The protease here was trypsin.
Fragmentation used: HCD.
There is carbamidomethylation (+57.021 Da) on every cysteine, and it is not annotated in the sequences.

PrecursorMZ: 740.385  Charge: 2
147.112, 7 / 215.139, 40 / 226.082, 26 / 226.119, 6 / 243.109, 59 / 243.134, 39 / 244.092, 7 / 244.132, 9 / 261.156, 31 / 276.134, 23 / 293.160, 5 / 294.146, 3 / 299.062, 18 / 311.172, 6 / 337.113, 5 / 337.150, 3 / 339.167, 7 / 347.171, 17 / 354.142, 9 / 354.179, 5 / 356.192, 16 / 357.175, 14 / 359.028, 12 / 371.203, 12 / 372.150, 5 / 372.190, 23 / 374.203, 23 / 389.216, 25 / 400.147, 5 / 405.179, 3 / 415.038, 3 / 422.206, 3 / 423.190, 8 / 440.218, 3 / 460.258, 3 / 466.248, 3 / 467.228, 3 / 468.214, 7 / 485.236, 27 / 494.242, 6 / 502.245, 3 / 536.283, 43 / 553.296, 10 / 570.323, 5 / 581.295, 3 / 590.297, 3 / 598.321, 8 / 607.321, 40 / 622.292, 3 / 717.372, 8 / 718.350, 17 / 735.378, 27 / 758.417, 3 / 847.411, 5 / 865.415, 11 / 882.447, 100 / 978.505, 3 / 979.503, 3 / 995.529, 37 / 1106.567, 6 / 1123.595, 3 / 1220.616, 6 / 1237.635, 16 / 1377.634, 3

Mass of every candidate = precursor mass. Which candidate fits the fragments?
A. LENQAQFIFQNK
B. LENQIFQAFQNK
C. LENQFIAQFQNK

B. Matched b and y ions by option: 10 for A, 14 for B and 11 for C.

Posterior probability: 99%
Peak labels: 882.45 y7, 243.11 internal NQ, 536.28 y4, 607.32 y5, 215.14 a2, 243.13 b2, 995.53 y8, 261.16 y2, 735.38 y6, 485.24 b4, 226.08 internal EN-H2O, 389.22 y3, 372.19 y3-NH3, 276.13 internal FQ, 718.35 y6-NH3, 347.17 internal FQA, 356.19 internal NQI, 1237.64 y10, 357.18 b3, 371.20 y3-H2O, 865.42 y7-NH3, 354.14 internal ENQ-H2O, 244.13 y2-NH3, 598.32 b5, 147.11 y1, 468.21 b4-NH3, 244.09 internal EN, 339.17 b3-H2O, 1220.62 y10-NH3, 494.24 internal FQAF, 1106.57 y9-NH3, 372.15 internal ENQ, 570.32 a5, 1123.60 y9, 467.23 b4-H2O, 590.30 y5-NH3, 979.50 y8-NH3 isotope, 460.26 internal IFQA, 978.51 y8-NH3, 581.30 b5-NH3